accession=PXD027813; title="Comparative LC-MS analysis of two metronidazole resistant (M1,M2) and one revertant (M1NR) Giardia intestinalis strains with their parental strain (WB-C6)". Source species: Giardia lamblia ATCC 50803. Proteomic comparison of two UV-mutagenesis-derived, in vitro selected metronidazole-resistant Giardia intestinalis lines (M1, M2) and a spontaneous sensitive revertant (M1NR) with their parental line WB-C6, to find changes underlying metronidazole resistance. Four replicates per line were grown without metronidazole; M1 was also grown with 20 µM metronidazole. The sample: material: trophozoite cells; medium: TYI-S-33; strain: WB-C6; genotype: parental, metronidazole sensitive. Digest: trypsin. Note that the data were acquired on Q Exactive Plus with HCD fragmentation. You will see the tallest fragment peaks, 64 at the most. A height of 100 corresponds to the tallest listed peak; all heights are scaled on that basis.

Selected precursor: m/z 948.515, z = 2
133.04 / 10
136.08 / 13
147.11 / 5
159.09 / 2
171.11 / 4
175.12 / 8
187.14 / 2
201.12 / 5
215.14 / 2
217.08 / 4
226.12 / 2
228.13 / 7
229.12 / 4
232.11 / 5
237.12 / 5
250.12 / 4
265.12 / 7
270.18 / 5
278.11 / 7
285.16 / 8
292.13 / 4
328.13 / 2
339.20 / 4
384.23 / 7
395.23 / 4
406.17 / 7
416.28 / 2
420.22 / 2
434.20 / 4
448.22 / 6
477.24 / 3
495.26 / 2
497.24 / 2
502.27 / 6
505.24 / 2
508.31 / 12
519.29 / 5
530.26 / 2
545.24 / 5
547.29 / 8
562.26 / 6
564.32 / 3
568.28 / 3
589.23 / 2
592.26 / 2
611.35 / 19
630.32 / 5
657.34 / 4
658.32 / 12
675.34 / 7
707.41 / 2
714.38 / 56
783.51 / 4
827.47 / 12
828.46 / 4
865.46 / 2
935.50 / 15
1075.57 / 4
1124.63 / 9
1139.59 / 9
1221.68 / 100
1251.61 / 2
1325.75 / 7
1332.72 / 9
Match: VGINYQPPTVIPGGD(+57.02)LAK, 35% / other, 65%
Identified fragments: 136.08 (immonium Y), 147.11 (y1), 171.11 (internal GI), 201.12 (y2-17), 226.12 (internal QP), 228.13 (internal IN), 250.12 (internal NY-28), 270.18 (b3), 278.11 (internal NY), 285.16 (internal GIN), 292.13 (internal YQ), 384.23 (b4), 406.17 (internal NYQ), 448.22 (internal GINY), 497.24 (internal PGGD(+57.02)L), 508.31 (internal PPTVI), 519.29 (a5), 530.26 (b5-17), 547.29 (b5), 568.28 (internal PGGD(+57.02)LA), 611.35 (y12^2), 657.34 (b6-18), 658.32 (b6-17), 675.34 (b6), 714.38 (y7), 827.47 (y8), 1124.63 (y11), 1221.68 (y12), 1332.72 (y13-17)